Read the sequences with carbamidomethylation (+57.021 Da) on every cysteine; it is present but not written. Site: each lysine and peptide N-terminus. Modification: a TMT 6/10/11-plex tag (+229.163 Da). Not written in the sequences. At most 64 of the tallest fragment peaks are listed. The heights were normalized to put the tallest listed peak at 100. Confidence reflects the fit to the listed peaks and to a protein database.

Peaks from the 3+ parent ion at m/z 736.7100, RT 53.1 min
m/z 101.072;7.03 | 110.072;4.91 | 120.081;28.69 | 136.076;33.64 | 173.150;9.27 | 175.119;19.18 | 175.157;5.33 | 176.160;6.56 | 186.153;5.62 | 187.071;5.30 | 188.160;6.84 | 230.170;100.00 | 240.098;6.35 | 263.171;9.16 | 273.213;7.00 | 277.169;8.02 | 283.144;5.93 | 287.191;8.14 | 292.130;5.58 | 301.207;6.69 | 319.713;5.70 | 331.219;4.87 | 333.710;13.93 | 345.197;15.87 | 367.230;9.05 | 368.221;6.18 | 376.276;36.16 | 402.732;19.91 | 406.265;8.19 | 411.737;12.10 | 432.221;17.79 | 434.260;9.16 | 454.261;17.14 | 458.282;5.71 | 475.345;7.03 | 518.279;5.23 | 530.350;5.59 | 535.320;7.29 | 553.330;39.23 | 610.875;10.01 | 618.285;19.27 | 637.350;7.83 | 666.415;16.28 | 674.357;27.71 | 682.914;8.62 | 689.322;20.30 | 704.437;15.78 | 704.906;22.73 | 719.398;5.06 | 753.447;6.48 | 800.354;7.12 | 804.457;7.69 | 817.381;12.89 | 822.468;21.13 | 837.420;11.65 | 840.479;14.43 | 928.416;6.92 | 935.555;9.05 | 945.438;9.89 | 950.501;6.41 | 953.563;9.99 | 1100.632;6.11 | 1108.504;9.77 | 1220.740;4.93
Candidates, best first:
#1 HSVISSLFYQQAGEGAER, probability 0.90
Modified residues: only the fixed ones; Formula: C94[13C]4H151N26[15N]O31; Mass error: -4.2 ppm; Backbone bonds with an ion: 14 of 17; Source protein: Obscurin (Obscn, A2AAJ9)
Ion assignments:
101.072 → Imm-Q
110.072 → Imm-H
120.081 → Imm-F
136.076 → Imm-Y
175.119 → y(1)
187.071 → internal-GE
230.170 → cleaved tag
277.169 → b(3)++
292.130 → internal-YQ
333.710 → b(4)++
367.230 → b(1)
368.221 → b(5)-H2O++
411.737 → b(6)-H2O++
432.221 → y(4)
454.261 → b(2)
535.320 → b(3)-H2O
553.330 → b(3)
618.285 → y(6)
666.415 → b(4)
689.322 → y(7)
753.447 → b(5)
800.354 → y(8)-NH3
817.381 → y(8)
822.468 → b(6)-H2O
840.479 → b(6)
928.416 → y(9)-NH3
935.555 → b(7)-H2O
945.438 → y(9)
953.563 → b(7)
1100.632 → b(8)
1108.504 → y(10)

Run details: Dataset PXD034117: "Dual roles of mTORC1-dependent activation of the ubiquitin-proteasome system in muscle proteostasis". The specimen is from Mus musculus. Sample conditions: material: skeletal muscle. The enzyme used for digestion was trypsin. The mass spectrometer used for acquisition was Q Exactive HF.